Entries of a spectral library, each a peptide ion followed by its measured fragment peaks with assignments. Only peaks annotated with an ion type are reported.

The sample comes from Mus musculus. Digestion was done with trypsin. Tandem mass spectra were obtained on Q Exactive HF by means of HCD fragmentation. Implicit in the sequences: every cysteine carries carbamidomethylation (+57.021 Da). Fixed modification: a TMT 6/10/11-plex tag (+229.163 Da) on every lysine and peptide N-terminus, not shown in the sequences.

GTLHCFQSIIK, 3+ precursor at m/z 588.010
120.081 29 F immonium
133.043 34 C(cam) immonium
201.124 2 int SI
230.170 88 whole tag
280.111 22 int CF-CO
287.192 9 b(1)
308.106 4 int CF
319.694 16 b(4)++
360.244 3 a(2)
376.275 59 y(1)
388.239 37 b(2)
399.710 9 b(5)++
473.329 30 a(3)
489.360 48 y(2)
501.323 100 b(3)
602.444 15 y(3)
610.388 19 a(4)
638.382 33 b(4)
689.476 23 y(4)
800.507 4 y(5)-NH3
817.535 4 y(5)
Confidence in the match: 0.99

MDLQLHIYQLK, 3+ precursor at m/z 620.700
136.076 26 Y immonium
230.170 66 whole tag
361.210 6 b(1)
376.275 50 y(1)
476.238 52 b(2)
484.267 4 b(6)++
489.360 27 y(2)
589.322 31 b(3)
599.409 3 y(3)-H2O
600.390 4 y(3)-NH3
617.419 17 y(3)
689.386 14 a(4)
717.381 100 b(4)
780.481 26 y(4)
802.469 11 a(5)
830.465 51 b(5)
Confidence in the match: 0.99

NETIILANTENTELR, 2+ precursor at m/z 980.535
158.092 20 y(1)-NH3
175.119 62 y(1)
216.098 20 int NT
227.175 7 int II
230.170 89 whole tag
231.098 5 int ET
244.093 6 int EN
271.176 17 y(2)-NH3
288.203 78 y(2)
316.218 22 a(1)
327.129 8 int NTE-H2O
344.213 57 b(1)
345.140 10 int NTE
445.261 36 a(2)
473.255 66 b(2)
546.308 18 a(3)
556.293 7 b(3)-H2O
557.278 5 b(3)-NH3
574.303 100 b(3)
615.310 9 y(5)-NH3
632.335 23 y(5)
659.392 19 a(4)
669.377 9 b(4)-H2O
687.388 86 b(4)
800.472 66 b(5)
913.554 24 b(6)
976.465 7 y(8)
984.594 8 b(7)
1047.505 31 y(9)
1098.630 5 b(8)
1160.588 24 y(10)
1199.678 5 b(9)
1273.671 18 y(11)
1386.757 16 y(12)
1487.804 17 y(13)
1616.842 10 y(14)
Confidence in the match: 0.99

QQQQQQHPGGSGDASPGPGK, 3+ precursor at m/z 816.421
155.082 10 int PG
159.077 3 int AS
212.103 9 int PGG
230.170 55 whole tag
235.119 10 int HP
257.124 15 int QQ
299.135 7 int PGGS
309.156 3 int PGPG
317.109 4 int GSGD
330.234 9 a(1)
356.156 3 int PGGSG
358.228 32 b(1)
376.275 18 y(1)
385.183 3 int QQQ
433.297 7 y(2)
458.292 3 a(2)
471.183 16 int PGGSGD
486.287 28 b(2)
530.350 44 y(3)
586.351 8 a(3)
587.372 36 y(4)
614.346 33 b(3)
684.424 100 y(5)
714.409 10 a(4)
742.405 34 b(4)
753.445 2 y(6)-H2O
771.456 19 y(6)
842.464 7 a(5)
842.498 5 y(7)
870.462 34 b(5)
970.526 15 a(6)
998.521 35 b(6)
1101.580 2 y(10)
1107.584 3 a(7)
1108.588 4 a(7) iso1
1135.578 10 b(7)
1158.600 2 y(11)
1312.667 9 y(13)
1313.671 14 y(13) iso1
Confidence in the match: 0.99